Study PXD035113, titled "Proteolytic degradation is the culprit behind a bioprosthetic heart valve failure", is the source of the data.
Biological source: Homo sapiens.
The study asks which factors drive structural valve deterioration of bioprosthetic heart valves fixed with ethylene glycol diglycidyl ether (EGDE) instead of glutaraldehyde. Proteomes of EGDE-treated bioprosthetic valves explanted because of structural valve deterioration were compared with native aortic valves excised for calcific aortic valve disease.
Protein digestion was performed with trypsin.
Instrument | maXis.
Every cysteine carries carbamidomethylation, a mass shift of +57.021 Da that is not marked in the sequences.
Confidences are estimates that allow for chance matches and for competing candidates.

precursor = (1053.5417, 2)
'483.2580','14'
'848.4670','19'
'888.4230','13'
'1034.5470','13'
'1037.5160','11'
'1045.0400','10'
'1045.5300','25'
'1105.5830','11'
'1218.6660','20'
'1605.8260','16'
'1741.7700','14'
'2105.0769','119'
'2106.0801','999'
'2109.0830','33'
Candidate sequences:
* ASQSINTWLAWYQQKPGK 0.60
Assignments: y7 848.4670; b8 888.4230; y8 1034.5470; parent-NH3²⁺ 1045.0400; y9 1105.5830; y10 1218.6660; parent 2106.0801